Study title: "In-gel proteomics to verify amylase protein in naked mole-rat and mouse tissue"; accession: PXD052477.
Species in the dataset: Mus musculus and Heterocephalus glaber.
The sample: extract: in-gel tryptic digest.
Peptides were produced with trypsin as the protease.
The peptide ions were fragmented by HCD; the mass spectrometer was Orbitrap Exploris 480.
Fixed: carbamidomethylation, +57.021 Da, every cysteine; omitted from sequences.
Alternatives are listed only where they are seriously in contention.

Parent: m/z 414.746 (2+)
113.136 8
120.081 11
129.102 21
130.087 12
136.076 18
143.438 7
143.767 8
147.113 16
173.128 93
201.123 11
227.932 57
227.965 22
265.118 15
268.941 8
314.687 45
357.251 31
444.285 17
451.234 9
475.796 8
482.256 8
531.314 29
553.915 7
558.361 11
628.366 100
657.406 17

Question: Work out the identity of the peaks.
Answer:
y(1): 147.113
y(3): 357.251
y(4): 444.285
y(5): 531.314
y(6): 628.366
y(6)^2: 314.687
b(2): 201.123
y(1)-H2O: 129.102
y(1)-NH3: 130.087
a(2): 173.128

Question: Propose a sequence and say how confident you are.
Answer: SIPSSPLK 99%